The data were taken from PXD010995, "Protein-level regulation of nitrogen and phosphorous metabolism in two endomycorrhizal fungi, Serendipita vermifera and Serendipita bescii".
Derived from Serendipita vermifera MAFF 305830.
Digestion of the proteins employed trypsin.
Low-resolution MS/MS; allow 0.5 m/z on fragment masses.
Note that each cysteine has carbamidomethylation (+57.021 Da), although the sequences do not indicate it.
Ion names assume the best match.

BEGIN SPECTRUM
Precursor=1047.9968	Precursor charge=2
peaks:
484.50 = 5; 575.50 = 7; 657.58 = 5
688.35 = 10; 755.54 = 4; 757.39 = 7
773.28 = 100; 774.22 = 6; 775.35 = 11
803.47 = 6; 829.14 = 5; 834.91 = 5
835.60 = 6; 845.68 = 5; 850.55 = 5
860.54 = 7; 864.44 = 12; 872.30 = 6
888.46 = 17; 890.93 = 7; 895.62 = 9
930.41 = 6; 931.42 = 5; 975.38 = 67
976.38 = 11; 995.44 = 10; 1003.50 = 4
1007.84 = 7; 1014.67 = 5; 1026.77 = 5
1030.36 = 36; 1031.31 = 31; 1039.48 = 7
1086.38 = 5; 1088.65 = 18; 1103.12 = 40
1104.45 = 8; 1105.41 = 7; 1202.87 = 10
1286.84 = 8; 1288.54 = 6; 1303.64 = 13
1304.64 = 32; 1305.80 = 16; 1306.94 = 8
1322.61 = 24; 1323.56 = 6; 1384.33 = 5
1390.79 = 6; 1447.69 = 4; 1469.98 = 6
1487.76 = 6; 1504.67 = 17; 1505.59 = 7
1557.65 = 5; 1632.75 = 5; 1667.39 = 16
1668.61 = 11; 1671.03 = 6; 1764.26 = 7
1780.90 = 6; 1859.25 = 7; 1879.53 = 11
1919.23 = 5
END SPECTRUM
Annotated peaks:
773.28 → y7
975.38 → y9
1304.64 → b12-H2O
1322.61 → b12
1088.65 → y10
888.46 → y8
1504.67 → y15
1305.80 → b12-H2O iso1
1303.64 → y12
976.38 → y9 iso1
775.35 → b7-NH3
688.35 → b6-NH3
1202.87 → y11
890.93 → y17²⁺
1505.59 → y15 iso1
575.50 → y5
1390.79 → y13
774.22 → y7 iso1
1780.90 → y17
1487.76 → y15-NH3
1323.56 → b12 iso1
1447.69 → y14
ID: QWLYGGSTNISDPTQNDAK (secure)
PTMs: none
Calculated monoisotopic mass: 2093.9654 Da
Precursor mass error: +6.5 ppm
Explained intensity: 52%
Protein match: Tyrosinase copper-binding domain-containing protein (M408DRAFT_291746, A0A0C3ASP0)
Precursor neutral mass: 2093.979 Da
Order not fixed by the main ion series: Q1-W2, L3-Y4, P13-T14, Q15-K19